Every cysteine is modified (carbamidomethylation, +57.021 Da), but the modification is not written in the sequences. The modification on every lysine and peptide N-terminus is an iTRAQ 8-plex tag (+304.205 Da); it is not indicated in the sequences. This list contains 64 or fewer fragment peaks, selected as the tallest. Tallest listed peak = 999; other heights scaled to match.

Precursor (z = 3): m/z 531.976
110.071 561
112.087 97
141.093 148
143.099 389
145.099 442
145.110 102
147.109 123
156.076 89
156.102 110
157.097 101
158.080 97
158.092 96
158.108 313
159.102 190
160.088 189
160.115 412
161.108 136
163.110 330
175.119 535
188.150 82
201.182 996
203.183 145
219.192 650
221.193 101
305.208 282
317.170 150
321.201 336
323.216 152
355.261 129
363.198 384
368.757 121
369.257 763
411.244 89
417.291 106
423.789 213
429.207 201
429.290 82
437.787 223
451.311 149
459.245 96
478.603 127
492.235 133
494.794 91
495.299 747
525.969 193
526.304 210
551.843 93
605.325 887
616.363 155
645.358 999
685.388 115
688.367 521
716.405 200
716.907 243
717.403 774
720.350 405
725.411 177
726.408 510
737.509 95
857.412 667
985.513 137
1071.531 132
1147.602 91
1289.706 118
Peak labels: 175.119 [y1 +R], 363.198 [y3 +ST], 492.235 [y4 +E], 605.325 [y5 +L], 720.350 [y6 +D], 857.412 [y7 +H], 429.207 [y7++], 737.509 [b1 +K], 369.257 [b1++], 437.787 [b2++ +H], 495.299 [b3++ +D], 551.843 [b4++ +L], 616.363 [b5++ +E], 158.092 [y1-NH3], 525.969 [precursor-H2O+++], 526.304 [precursor-NH3+++], 110.071 [H immonium], 112.087 [R-NH3 immonium], 305.208 [cleaved tag]
Top hit: KHDLESTR
Estimated confidence: secure
Runners-up: none
Modified residues: only the fixed ones
Elemental formula: C54[13C]14H116N20[15N]2O21
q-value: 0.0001
Source protein: Moesin/ezrin/radixin homolog 1 (C7M84_016573, A0A3R7PAT7)
Position in protein: 620-627
Termini: one end was not made by the enzyme
Order taken from the database: S6-T7

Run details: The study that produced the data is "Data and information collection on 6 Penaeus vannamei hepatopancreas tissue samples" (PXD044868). The biological source of the sample is Penaeus vannamei. Recorded for this sample: material: hepatopancreas; treatment: white spot syndrome virus infection; time: 12 h post infection. Proteins were cut into peptides with trypsin. Analysis was carried out on Q Exactive HF.